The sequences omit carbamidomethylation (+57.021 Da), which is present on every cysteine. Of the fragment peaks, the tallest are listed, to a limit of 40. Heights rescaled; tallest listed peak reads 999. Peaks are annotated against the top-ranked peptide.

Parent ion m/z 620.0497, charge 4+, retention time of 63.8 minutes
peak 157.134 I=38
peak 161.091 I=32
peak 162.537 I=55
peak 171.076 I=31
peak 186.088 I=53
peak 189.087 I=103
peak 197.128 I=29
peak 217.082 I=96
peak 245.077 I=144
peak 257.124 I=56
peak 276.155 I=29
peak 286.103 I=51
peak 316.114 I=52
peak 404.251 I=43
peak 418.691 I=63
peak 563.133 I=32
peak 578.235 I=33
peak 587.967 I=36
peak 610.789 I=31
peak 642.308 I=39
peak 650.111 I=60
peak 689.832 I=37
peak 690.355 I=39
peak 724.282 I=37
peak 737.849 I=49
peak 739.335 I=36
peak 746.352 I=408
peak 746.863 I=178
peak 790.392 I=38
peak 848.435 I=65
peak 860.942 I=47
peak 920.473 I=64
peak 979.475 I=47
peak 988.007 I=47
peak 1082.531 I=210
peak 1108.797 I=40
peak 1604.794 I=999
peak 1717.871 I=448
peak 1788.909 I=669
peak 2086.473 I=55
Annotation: a2 161.09; b2-18 171.08; GQ internal 186.09; b2 189.09; TD internal 217.08; DE internal 245.08; AGQ internal 257.12; y2 276.16; b3-18 286.10; DEA internal 316.11; y3 404.25; y13-17^2+ 737.85; y13^2+ 746.35; y7 848.44; y9 1082.53; y14 1604.79; y15 1717.87; y16 1788.91
Possible identities:
#1 STDEAGQALLNTGHYASEEVKEK: 0.90
Molecular formula: C104H165N29O41
Matched intensity: 77%
Cleavages seen: 9 of 22
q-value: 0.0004
Order taken from the database: S1-T2, D3-Q7, N11-H14, Y15-A16, S17-V20, E22-K23

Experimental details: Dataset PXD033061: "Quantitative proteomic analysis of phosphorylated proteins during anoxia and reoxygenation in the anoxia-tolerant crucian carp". Sample species: Carassius carassius. The sample: material: brain; extract: phosphopeptides (TiO2 enrichment). Digestion was done with trypsin. The experiment used Q Exactive as its mass spectrometer.